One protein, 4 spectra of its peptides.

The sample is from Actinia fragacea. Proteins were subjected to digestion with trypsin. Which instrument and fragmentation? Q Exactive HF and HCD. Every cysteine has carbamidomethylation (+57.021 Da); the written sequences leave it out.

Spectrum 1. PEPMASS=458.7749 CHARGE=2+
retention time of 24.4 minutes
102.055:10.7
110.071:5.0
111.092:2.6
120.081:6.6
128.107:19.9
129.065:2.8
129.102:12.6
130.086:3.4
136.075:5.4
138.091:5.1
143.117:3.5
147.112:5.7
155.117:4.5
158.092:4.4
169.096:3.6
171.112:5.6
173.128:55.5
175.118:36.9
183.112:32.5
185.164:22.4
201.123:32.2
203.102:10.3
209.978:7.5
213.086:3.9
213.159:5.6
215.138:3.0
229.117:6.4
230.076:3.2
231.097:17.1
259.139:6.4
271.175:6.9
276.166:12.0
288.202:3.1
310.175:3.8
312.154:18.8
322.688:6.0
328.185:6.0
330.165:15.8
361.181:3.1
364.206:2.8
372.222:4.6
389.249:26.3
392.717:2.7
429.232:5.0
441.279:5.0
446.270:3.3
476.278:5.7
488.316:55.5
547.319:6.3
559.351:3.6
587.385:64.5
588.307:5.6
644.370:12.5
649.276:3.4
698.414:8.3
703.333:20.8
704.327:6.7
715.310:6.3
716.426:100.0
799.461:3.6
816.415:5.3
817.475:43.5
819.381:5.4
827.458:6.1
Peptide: VTEVVITR, 0.99
Explained peaks: y1 at 175.118, y2 at 276.166, y3 at 389.249, y4 at 488.316, y5 at 587.385, y6 at 716.426, y7 at 817.475, b2 at 201.123, b3 at 330.165, b4 at 429.232, y1-17 at 158.092, y2-17 at 259.139, y3-17 at 372.222, y6-18 at 698.414, y7-18 at 799.461, b2-18 at 183.112, b3-18 at 312.154, a2 at 173.128, int. VI-28 at 185.164, int. TE-28 at 203.102, int. TE-18 at 213.086, int. VI at 213.159, int. IT at 215.138, int. EV at 229.117, int. TE at 231.097, int. EVV-18 at 310.175, int. EVV at 328.185, imm E at 102.055

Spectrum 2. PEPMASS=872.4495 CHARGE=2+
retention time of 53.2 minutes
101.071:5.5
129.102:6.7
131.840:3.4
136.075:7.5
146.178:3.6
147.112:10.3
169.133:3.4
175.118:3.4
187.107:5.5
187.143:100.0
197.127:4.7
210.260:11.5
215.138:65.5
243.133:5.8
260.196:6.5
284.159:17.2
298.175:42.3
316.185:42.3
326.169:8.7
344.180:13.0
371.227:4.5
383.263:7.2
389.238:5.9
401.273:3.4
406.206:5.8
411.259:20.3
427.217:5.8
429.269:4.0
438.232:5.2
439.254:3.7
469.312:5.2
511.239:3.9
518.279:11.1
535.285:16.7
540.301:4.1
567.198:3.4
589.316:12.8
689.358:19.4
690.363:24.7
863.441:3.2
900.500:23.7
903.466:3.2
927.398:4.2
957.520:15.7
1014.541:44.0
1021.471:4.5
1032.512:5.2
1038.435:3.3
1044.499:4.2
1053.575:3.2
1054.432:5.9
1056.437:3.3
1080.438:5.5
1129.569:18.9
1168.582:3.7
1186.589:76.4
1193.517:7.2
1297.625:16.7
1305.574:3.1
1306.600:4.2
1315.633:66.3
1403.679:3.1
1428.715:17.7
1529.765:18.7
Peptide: TITIEGDGGPLTAEELK, 0.99
Explained peaks: y1 at 147.112, y2 at 260.196, y3 at 389.238, y4 at 518.279, y5 at 589.316, y6 at 690.363, y8 at 900.500, y9 at 957.520, y10 at 1014.541, y11 at 1129.569, y12 at 1186.589, y13 at 1315.633, y14 at 1428.715, y15 at 1529.765, b2 at 215.138, b3 at 316.185, b4 at 429.269, y1-18 at 129.102, y3-18 at 371.227, y12-18 at 1168.582, y13-18 at 1297.625, b2-18 at 197.127, b3-18 at 298.175, b4-18 at 411.259, b5-18 at 540.301, a2 at 187.143, a4 at 401.273, precursor-18^2+ at 863.441, int. IE at 243.133, int. TIE-18 at 326.169, int. TIE at 344.180

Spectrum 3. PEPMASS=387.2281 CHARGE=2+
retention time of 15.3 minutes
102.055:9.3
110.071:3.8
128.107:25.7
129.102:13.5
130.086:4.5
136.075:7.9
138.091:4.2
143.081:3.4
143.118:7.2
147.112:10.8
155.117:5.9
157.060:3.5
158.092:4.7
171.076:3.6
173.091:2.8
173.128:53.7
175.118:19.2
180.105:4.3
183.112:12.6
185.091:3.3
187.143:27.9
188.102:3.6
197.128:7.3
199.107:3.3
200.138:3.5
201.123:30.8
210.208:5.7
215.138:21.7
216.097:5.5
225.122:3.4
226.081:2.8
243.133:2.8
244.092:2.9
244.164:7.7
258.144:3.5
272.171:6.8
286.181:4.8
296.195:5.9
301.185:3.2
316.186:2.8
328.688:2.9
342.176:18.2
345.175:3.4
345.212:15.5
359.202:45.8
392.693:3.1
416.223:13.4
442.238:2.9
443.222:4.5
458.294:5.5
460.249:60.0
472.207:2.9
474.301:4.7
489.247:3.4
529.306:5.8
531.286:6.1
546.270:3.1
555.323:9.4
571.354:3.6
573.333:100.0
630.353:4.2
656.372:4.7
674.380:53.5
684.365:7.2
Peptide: VTITPSR, 0.99
Explained peaks: y1 at 175.118, y3 at 359.202, y4 at 460.249, y5 at 573.333, y6 at 674.380, b2 at 201.123, y1-17 at 158.092, y3-17 at 342.176, y4-18 at 442.238, y4-17 at 443.222, y5-18 at 555.323, y6-18 at 656.372, y6-18^2+ at 328.688, b2-18 at 183.112, b3-18 at 296.195, a2 at 173.128, int. PS at 185.091, int. TI-28 at 187.143, int. TI-18 at 197.128, int. TP at 199.107, int. TI at 215.138, int. TIT at 316.186

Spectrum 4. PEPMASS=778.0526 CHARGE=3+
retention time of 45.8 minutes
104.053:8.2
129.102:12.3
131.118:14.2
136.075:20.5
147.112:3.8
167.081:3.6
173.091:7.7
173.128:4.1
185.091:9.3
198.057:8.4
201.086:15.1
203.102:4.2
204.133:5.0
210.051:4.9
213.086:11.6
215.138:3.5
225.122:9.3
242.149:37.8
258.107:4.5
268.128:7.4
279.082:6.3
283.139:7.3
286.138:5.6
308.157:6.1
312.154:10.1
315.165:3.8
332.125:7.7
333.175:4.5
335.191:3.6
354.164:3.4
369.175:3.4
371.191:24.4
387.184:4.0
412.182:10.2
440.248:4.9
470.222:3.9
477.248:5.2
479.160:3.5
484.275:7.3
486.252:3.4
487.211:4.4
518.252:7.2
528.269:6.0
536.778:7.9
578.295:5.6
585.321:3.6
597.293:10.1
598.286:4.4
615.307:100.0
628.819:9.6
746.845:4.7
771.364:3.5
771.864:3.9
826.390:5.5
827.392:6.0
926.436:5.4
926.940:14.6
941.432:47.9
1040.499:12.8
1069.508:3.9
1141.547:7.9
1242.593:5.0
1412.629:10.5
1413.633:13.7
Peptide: LQEITTTTTTTTVYYPGQEGK, 0.99
Explained peaks: y1 at 147.112, y2 at 204.133, y3 at 333.175, y5 at 518.252, y6 at 615.307, y6^2+ at 308.157, y8 at 941.432, y9 at 1040.499, y10 at 1141.547, y11 at 1242.593, b2 at 242.149, b3 at 371.191, b4 at 484.275, b5 at 585.321, y1-18 at 129.102, y3-18 at 315.165, y6-18 at 597.293, y6-17 at 598.286, b2-17 at 225.122, b3-17 at 354.164, int. TT-18 at 185.091, int. TT at 203.102, int. IT at 215.138, int. QE at 258.107, int. PGQ at 283.139, int. PGQE at 412.182, imm Y at 136.075

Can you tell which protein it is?
Band 4.1-like protein 1 (LOC116288924, A0A6P8HGD4, Actinia tenebrosa).

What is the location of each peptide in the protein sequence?
LQEITTTTTTTTVYYPGQEGK (432-452), VTITPSR (703-709), TITIEGDGGPLTAEELK (836-852), VTEVVITR (925-932).

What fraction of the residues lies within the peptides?
6% of the sequence (53 out of 938 residues).